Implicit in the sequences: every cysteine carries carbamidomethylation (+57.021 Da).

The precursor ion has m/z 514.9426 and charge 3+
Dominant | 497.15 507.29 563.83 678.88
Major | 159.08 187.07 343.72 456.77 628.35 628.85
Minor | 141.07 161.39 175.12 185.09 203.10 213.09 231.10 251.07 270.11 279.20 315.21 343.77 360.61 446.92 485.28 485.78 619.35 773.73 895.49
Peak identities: 563.83 is y9²⁺, 678.88 is y11²⁺, 507.29 is y8²⁺, 456.77 is y7²⁺, 628.85 is y10²⁺ isotope, 628.35 is y10²⁺, 159.08 is a2, 187.07 is b2, 343.72 is y5²⁺, 619.35 is y10-H2O²⁺, 203.10 is internal-ET-CO, 175.12 is y1, 231.10 is internal-ET, 213.09 is internal-ET-H2O, 270.11 is b3-H2O, 279.20 is y4²⁺, 895.49 is y7-NH3
Sequences that fit:
* GETELTPEERLLR, 99%
Molecular formula: C65H111N19O24
Error: +0.7 ppm
Matched intensity: 77%
Backbone bonds with an ion: 8 of 12
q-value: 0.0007
From protein: DNA-directed RNA polymerase subunit beta (rpoB, P60281)
Organism: Mycolicibacterium smegmatis

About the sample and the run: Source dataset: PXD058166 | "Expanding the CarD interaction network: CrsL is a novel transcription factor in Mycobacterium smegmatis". Species: Mycolicibacterium smegmatis. Sample conditions: material: cells; genotype: wild type (untagged); time: exponential phase (6 h); medium: Middlebrook 7H9 with 0.2% glycerol and 0.05% Tween 80; extract: anti-FLAG immunoprecipitation eluate. Cleaved with trypsin. The mass spectrometer used was Orbitrap Fusion Lumos, with HCD as the fragmentation method.